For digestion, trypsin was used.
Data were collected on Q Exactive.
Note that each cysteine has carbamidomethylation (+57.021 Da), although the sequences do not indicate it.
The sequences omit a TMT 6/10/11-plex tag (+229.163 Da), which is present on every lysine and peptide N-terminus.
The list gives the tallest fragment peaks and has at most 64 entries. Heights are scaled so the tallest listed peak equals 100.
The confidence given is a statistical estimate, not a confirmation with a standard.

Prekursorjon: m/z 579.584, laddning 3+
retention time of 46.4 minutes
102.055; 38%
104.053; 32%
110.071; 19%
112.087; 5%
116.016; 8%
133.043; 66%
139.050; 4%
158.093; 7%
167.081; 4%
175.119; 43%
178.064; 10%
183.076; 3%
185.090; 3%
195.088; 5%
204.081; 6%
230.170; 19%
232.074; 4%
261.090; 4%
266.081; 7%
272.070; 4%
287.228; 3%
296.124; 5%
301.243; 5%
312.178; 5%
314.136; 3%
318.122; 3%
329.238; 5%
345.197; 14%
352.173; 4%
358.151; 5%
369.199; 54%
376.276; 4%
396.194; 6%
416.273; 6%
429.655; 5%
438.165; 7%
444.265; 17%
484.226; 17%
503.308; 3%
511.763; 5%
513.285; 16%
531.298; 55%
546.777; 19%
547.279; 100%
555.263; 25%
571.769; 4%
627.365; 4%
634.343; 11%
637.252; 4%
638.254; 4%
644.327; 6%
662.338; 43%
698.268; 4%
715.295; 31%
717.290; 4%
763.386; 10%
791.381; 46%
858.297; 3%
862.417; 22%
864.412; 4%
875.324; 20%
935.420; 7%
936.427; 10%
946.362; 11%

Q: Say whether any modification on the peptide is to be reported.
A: None to report.

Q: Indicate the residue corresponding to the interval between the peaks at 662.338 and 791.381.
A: A difference of 129.043 is observed; it matches glutamate (E), residue mass 129.043.

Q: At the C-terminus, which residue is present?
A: Arginine [R].

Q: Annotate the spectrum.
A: y1+ at 175.119, y2+ at 312.178, y3+ at 369.199, y4+ at 484.226, y5+ at 555.263, y6+ at 715.295, y6++ at 358.151, y7+ at 875.324, y7++ at 438.165, y8+ at 946.362, b1+ at 345.197, b2+ at 444.265, b3+ at 531.298, b4+ at 662.338, b5+ at 791.381, b6+ at 862.417, y1-NH3+ at 158.093, y3-NH3+ at 352.173, y6-NH3+ at 698.268, y7-NH3+ at 858.297, y7-NH3++ at 429.655, b3-H2O+ at 513.285, b4-H2O+ at 644.327, a2+ at 416.273, a4+ at 634.343, a5+ at 763.386, internal-GH at 195.088, internal-AC-CO at 204.081, internal-AC at 232.074, internal-ME at 261.090, imm. E at 102.055, imm. M at 104.053, imm. H at 110.071, imm. R-NH3 at 112.087, imm. C(cam) at 133.043, tag ion at 230.170

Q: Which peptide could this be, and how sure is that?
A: {"DVSMEACCADGHR": "99%"}